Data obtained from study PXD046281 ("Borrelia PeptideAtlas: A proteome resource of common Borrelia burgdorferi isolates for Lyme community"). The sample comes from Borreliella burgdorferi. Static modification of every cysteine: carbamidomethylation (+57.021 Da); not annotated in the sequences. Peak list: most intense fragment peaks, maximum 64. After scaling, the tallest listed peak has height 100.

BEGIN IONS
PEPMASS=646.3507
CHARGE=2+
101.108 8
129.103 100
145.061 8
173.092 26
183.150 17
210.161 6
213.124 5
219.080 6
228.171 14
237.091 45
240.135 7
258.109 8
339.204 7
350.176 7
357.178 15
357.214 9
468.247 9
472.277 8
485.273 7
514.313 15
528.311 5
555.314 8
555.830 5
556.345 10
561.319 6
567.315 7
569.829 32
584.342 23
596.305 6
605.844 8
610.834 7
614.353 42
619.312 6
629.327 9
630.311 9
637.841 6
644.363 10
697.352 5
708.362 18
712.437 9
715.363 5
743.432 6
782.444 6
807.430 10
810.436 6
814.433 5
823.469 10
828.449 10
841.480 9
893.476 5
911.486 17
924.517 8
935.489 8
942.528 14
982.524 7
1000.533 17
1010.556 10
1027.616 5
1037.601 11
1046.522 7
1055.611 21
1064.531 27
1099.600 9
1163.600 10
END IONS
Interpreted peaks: no assignments
Putative IDs: no peptide assigned
Neutral mass: 1290.687 Da